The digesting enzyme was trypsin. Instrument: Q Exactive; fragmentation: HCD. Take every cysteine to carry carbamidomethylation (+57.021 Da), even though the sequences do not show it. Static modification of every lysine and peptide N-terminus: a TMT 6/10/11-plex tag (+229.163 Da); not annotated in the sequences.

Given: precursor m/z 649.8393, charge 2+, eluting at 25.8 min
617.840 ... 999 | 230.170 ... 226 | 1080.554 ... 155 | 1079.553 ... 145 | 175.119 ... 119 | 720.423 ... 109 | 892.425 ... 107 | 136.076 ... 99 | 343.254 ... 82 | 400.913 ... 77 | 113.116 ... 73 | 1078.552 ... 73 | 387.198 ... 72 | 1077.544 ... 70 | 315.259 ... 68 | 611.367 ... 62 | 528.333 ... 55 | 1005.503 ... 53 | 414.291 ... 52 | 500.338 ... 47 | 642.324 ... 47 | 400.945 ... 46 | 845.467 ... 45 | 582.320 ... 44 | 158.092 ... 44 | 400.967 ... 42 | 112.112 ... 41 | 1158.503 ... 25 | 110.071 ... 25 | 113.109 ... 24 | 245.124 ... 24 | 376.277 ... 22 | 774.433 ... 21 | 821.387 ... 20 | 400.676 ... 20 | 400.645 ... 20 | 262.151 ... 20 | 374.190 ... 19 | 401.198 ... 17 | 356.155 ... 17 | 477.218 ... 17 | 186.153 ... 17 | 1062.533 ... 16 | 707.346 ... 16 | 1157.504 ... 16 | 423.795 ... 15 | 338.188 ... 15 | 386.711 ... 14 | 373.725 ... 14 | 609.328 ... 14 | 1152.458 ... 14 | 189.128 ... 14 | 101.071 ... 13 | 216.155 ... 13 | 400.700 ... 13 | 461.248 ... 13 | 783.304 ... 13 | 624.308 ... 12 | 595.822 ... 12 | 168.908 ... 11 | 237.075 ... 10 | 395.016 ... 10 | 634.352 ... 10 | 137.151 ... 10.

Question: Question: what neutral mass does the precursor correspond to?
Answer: 1297.664 Da, from (m/z − 1.00728) × 2.

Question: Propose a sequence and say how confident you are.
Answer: LANM[+15.9949]YAQSR, 99%

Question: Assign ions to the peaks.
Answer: 101.071: Q immonium, 136.076: Y immonium, 158.092: y1-NH3, 175.119: y1, 230.170: cleaved tag, 245.124: y2-NH3, 262.151: y2, 315.259: a1, 343.254: b1, 414.291: b2, 461.248: y4, 500.338: a3, 528.333: b3, 611.367: b4-CH4SO, 617.840: p-CH4SO++, 624.308: y5, 707.346: y6-CH4SO, 774.433: b5-CH4SO, 821.387: y7-CH4SO, 845.467: b6-CH4SO, 892.425: y8-CH4SO